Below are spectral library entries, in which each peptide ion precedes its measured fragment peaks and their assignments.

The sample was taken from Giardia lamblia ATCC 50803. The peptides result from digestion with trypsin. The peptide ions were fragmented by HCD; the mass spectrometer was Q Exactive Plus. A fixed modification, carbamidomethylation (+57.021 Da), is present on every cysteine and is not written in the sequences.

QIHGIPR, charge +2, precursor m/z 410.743
[
1. 60.045 : 39
2. 66.616 : 94
3. 69.071 : 33
4. 70.029 : 13
5. 70.066 : 192 "P immonium"
6. 72.081 : 441
7. 74.061 : 75
8. 83.061 : 12
9. 84.045 : 66 "Q-NH3 immonium"
10. 84.081 : 169
11. 86.097 : 999 "L/I immonium"
12. 87.056 : 24
13. 101.071 : 62 "a1"
14. 102.055 : 77
15. 110.072 : 369 "H immonium"
16. 112.087 : 36 "R-NH3 immonium"
17. 115.087 : 24
18. 120.081 : 48
19. 129.066 : 38
20. 129.102 : 187
21. 130.087 : 58
22. 131.081 : 11
23. 131.118 : 101
24. 133.043 : 25
25. 136.076 : 118
26. 141.066 : 10
27. 143.118 : 31 "internal-GI-CO"
28. 145.098 : 23
29. 147.113 : 86
30. 157.134 : 40
31. 158.092 : 14 "y1-NH3"
32. 159.076 : 30
33. 159.113 : 21
34. 169.134 : 12
35. 171.113 : 19 "internal-GI"
36. 173.092 : 23
37. 173.128 : 13
38. 175.119 : 130 "y1"
39. 183.113 : 20
40. 183.149 : 11
41. 187.144 : 12
42. 195.088 : 22 "internal-HG"
43. 196.144 : 241
44. 197.128 : 80
45. 201.124 : 13
46. 204.134 : 54
47. 209.140 : 25
48. 214.155 : 139 "a2"
49. 215.139 : 33
50. 218.150 : 12
51. 224.139 : 119 "b2-H2O"
52. 225.073 : 13
53. 232.111 : 25
54. 242.150 : 29 "b2"
55. 246.126 : 27
56. 249.159 : 24
57. 251.153 : 16 "internal-IH"
58. 255.145 : 57 "y2-NH3"
59. 257.096 : 28
60. 272.171 : 141 "y2"
61. 274.123 : 59
62. 290.172 : 504 "y5++"
63. 305.182 : 45
64. 308.172 : 37 "internal-IHG"
65. 329.194 : 12
66. 334.187 : 30
67. 346.713 : 23 "y6++"
68. 351.707 : 11
69. 360.198 : 12
70. 361.197 : 33 "b3-H2O"
71. 362.181 : 73 "b3-NH3"
72. 376.219 : 34
73. 379.208 : 26 "b3"
74. 385.255 : 39 "y3"
75. 392.732 : 54
76. 393.228 : 50
77. 401.739 : 212 "precursor-H2O++"
78. 402.232 : 296 "precursor-NH3++"
79. 419.202 : 45 "b4-NH3"
80. 442.277 : 344 "y4"
81. 447.257 : 79
82. 497.237 : 11
83. 504.292 : 10
84. 531.296 : 10
85. 544.287 : 40
86. 546.328 : 90
87. 579.336 : 288 "y5"
88. 579.778 : 10
89. 706.354 : 62
90. 719.364 : 11
]
How sure: confident

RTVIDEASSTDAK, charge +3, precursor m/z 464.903
[
1. 101.071 : 274
2. 102.055 : 489 "E immonium"
3. 104.054 : 103
4. 110.072 : 524
5. 120.081 : 367
6. 127.087 : 127
7. 129.066 : 101
8. 129.102 : 939 "y1-H2O"
9. 130.050 : 104
10. 130.086 : 248 "y1-NH3"
11. 131.081 : 86
12. 133.043 : 125
13. 133.061 : 98
14. 133.076 : 213
15. 136.076 : 755
16. 141.102 : 125
17. 143.082 : 84
18. 143.118 : 485
19. 147.076 : 140
20. 147.113 : 521 "y1"
21. 155.081 : 121
22. 156.077 : 117
23. 157.133 : 999
24. 159.077 : 348
25. 169.098 : 88
26. 171.076 : 174
27. 171.113 : 348
28. 173.092 : 92
29. 173.128 : 231
30. 175.119 : 408
31. 183.113 : 86
32. 185.092 : 88
33. 185.128 : 300
34. 185.164 : 90
35. 187.071 : 249
36. 187.108 : 85
37. 187.144 : 115
38. 193.097 : 105
39. 196.144 : 142
40. 197.128 : 131
41. 199.108 : 183
42. 199.181 : 183
43. 200.139 : 115 "y2-H2O"
44. 201.123 : 223 "y2-NH3"
45. 204.135 : 92
46. 215.138 : 108
47. 216.098 : 82
48. 217.081 : 100
49. 218.150 : 340 "y2"
50. 223.108 : 228
51. 229.118 : 86
52. 242.150 : 143
53. 244.093 : 86
54. 244.165 : 86
55. 245.076 : 186
56. 255.145 : 141
57. 258.146 : 128
58. 261.156 : 178
59. 283.140 : 135
60. 301.151 : 98
61. 301.186 : 491
62. 313.188 : 86
63. 329.229 : 103 "a3"
64. 333.176 : 100 "y3"
65. 355.124 : 85
66. 357.224 : 460 "b3"
67. 361.026 : 182
68. 364.189 : 82
69. 370.201 : 112
70. 384.693 : 92 "b7-NH3++"
71. 400.218 : 313
72. 414.247 : 99
73. 431.086 : 136
74. 434.228 : 140 "y4"
75. 436.218 : 161
76. 442.313 : 90 "a4"
77. 444.256 : 86
78. 447.223 : 79
79. 470.308 : 286 "b4"
80. 518.268 : 202
81. 519.262 : 81
82. 521.257 : 306 "y5"
83. 528.310 : 89
84. 531.288 : 90
85. 585.335 : 754 "b5"
86. 608.288 : 609 "y6"
87. 617.333 : 341
88. 643.340 : 198
89. 668.341 : 84
90. 679.326 : 221 "y7"
91. 686.389 : 131
92. 688.380 : 125
93. 702.380 : 104
94. 703.339 : 154
95. 706.335 : 83
96. 714.378 : 591 "b6"
97. 728.358 : 221
98. 745.382 : 446
99. 759.391 : 102
100. 785.410 : 146 "b7"
]
How sure: confident

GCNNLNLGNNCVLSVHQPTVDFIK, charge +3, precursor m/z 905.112
[
1. 190.064 : 81 "a2"
2. 200.139 : 121 "internal-NL-CO"
3. 201.033 : 98
4. 216.097 : 72
5. 217.081 : 72
6. 218.059 : 350 "b2"
7. 228.134 : 167 "internal-NL"
8. 229.094 : 213 "internal-NN"
9. 251.102 : 208
10. 259.092 : 86
11. 260.197 : 137 "y2"
12. 275.080 : 103 "internal-CN"
13. 276.102 : 85
14. 279.097 : 162
15. 310.176 : 146
16. 332.102 : 94 "b3"
17. 342.177 : 163 "internal-NNL"
18. 401.124 : 85
19. 407.265 : 268 "y3"
20. 412.092 : 84
21. 429.119 : 234 "b4-NH3"
22. 446.146 : 271 "b4"
23. 497.179 : 149
24. 514.205 : 239
25. 522.293 : 210 "y4"
26. 525.177 : 172
27. 531.235 : 110 "a5"
28. 537.183 : 152
29. 542.200 : 255 "b5-NH3"
30. 542.792 : 119 "y9++"
31. 559.229 : 353 "b5"
32. 594.198 : 101
33. 611.226 : 94
34. 622.193 : 97
35. 628.256 : 82
36. 635.842 : 87 "y11++"
37. 639.209 : 165
38. 656.243 : 217 "b6-NH3"
39. 678.323 : 85
40. 692.386 : 78 "y12++"
41. 702.334 : 75
42. 707.287 : 72
43. 710.840 : 76
44. 719.351 : 84
45. 726.325 : 119
46. 752.304 : 197
47. 769.330 : 207 "b7-NH3"
48. 779.363 : 90
49. 786.361 : 136 "b7"
50. 819.464 : 833 "y7"
51. 826.377 : 95
52. 848.409 : 100
53. 849.392 : 73
54. 860.409 : 88
55. 864.415 : 80
56. 878.436 : 97
57. 878.954 : 114 "y15++"
58. 879.463 : 156 "y15++ M+1"
59. 880.441 : 79
60. 894.434 : 72
61. 928.403 : 102
62. 930.503 : 200 "y8-NH3"
63. 931.487 : 116
64. 935.982 : 129 "y16++"
65. 939.452 : 79
66. 947.509 : 162 "y8"
67. 948.491 : 92
68. 955.969 : 132 "y17-NH3++"
69. 964.487 : 999 "y17++"
70. 991.514 : 114
71. 1013.019 : 83
72. 1021.032 : 405 "y18++"
73. 1026.021 : 76
74. 1053.505 : 77
75. 1061.527 : 92
76. 1069.542 : 197 "y19-NH3++"
77. 1078.054 : 562 "y19++"
78. 1084.578 : 535 "y9"
79. 1086.576 : 77
80. 1109.522 : 165
81. 1120.547 : 79
82. 1126.079 : 87 "y20-NH3++"
83. 1134.591 : 138 "y20++"
84. 1171.492 : 83
85. 1183.099 : 84 "y21-NH3++"
86. 1183.644 : 193 "y10"
87. 1191.610 : 73 "y21++"
88. 1192.601 : 82
89. 1208.564 : 90
90. 1249.629 : 104
91. 1270.684 : 405 "y11"
92. 1291.639 : 77
93. 1336.635 : 114
94. 1383.773 : 296 "y12"
95. 1385.760 : 86
96. 1420.668 : 78
97. 1482.815 : 106 "y13"
98. 1483.838 : 73
99. 1500.638 : 82
100. 1521.701 : 77
]
How sure: confident